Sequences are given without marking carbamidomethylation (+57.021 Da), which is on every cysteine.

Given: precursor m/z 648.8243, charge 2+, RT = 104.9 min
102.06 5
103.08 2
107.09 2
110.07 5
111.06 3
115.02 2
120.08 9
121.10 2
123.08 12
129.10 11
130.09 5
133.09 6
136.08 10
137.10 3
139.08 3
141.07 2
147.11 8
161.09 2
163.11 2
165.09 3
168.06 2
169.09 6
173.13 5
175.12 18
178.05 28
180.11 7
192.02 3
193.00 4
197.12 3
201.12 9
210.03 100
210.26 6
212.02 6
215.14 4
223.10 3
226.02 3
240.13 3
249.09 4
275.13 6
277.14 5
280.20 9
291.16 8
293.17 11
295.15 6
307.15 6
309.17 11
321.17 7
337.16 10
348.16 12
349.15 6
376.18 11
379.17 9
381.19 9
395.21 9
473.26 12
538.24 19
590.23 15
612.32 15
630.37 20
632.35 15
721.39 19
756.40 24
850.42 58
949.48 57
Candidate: M[+15.9949]TVVEGWFVGR - good, 95%
PTMs: oxidation on M1 | Formula: C59H89N15O16S | Intensity explained: 26% | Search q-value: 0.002 | Order not fixed by the main ion series: M1-T2, G6-G10
Marked peaks: {"y7": 850.42, "y8": 949.48, "y6": 721.39, "y1": 175.12, "b3": 348.16, "imm. F": 120.08, "imm. E": 102.06, "b2": 249.09}

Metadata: Derived from Chlamydomonas reinhardtii. Sample details: material: isolated lipid droplets; treatment: nitrogen starvation; genotype: abhd1-1 knockout. The digesting enzyme was trypsin. Source instrument: Q Exactive HF.